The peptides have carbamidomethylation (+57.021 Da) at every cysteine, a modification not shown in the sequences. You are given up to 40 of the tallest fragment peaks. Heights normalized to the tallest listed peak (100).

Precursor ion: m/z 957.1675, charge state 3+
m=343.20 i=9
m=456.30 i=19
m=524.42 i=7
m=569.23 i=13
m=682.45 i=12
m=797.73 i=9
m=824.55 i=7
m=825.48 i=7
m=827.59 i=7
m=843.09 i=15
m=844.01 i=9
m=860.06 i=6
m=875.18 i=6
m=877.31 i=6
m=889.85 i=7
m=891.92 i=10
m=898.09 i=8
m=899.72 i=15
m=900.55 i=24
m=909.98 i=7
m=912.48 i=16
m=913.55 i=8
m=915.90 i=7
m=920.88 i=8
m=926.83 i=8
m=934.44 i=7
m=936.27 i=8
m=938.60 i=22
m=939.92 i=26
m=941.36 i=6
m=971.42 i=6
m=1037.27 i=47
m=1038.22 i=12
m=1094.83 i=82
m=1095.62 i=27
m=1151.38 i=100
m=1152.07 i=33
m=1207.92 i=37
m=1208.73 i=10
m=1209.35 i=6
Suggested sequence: DINLILDPQTYQQAAQASQRPQQSR (90%)
Mods: none | Formula: C121H197N39O42 | Calculated mass: 2868.4478 Da | Share of listed intensity explained: 52% | Bond coverage: 7 of 24 | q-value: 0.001 | Neutral mass: 2868.481 Da | Residues whose order the peaks leave open: D1-N3, P8-A15, Q16-S18, Q19-R25
Fragment annotation: 1151.38 y_20^2+, 1094.83 y_19^2+, 1037.27 y_18^2+, 1207.92 y_21^2+, 456.30 b_4, 843.09 b_15^2+, 899.72 y_7, 569.23 b_5, 682.45 b_6, 343.20 b_3, 898.09 b_16-H2O^2+

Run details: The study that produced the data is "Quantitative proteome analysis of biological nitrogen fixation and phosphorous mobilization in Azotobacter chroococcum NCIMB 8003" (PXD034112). The sample: organism: Azotobacter chroococcum; strain: NCIMB 8003; material: cells. Digestion was done with trypsin. How were the spectra acquired? On Orbitrap Fusion, using CID. MS2 resolution: low (0.5 m/z tolerance).